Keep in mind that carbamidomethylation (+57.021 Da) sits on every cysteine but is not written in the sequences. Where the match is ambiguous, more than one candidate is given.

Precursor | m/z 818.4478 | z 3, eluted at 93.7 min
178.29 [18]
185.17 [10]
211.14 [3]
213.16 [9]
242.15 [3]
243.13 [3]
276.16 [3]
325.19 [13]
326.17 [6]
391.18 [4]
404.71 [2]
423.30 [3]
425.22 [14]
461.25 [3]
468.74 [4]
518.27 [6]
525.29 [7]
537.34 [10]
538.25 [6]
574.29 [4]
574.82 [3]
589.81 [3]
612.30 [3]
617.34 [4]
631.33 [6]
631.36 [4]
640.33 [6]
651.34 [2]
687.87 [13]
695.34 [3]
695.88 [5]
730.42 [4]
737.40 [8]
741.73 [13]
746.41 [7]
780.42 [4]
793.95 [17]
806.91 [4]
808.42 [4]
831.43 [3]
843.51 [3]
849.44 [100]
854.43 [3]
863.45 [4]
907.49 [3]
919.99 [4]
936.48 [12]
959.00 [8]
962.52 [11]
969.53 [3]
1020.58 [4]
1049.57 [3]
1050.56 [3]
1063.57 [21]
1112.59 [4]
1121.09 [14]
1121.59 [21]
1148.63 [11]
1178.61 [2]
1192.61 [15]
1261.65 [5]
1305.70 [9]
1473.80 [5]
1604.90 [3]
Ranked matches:
1. VIPLNPDGTLQLETLPTLFDEK, probability 99%
Modified residues: none
Formula: C112H181N25O36
Precursor mass error: +4.7 ppm
Matched intensity: 63%
Backbone bonds with an ion: 14 of 21
From protein: Cysteine desulfurase (sufS, Q7ADI4)
Location: 143-164
Protein's organism: Escherichia coli
Observed mass: 2452.322 Da
Ion assignments: 849.44: y7, 1063.57: y9, 1121.59: y20^2+ isotope, 1192.61: y10, 425.22: y7^2+, 1121.09: y20^2+, 325.19: int. PLN, 962.52: y8, 1148.63: b11, 185.17: a2, 537.34: b5, 1305.70: y11, 213.16: b2, 959.00: y17^2+, 538.25: y4, 326.17: y5^2+, 1473.80: b14-H2O, 1020.58: b10, 1112.59: y20-NH3^2+, 574.29: int. PTLFD, 391.18: y3, 211.14: int. IP, 276.16: y2, 612.30: int. PDGTLQ, 831.43: y7-H2O, 907.49: b9, 243.13: int. LE, 423.30: b4, 242.15: int. LQ, 1604.90: b15, 651.34: y5

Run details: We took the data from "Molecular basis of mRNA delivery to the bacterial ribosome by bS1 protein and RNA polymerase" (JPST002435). Sample source (organism): Escherichia coli. The proteins had been digested by trypsin. Instrument: Orbitrap Fusion Lumos, HCD.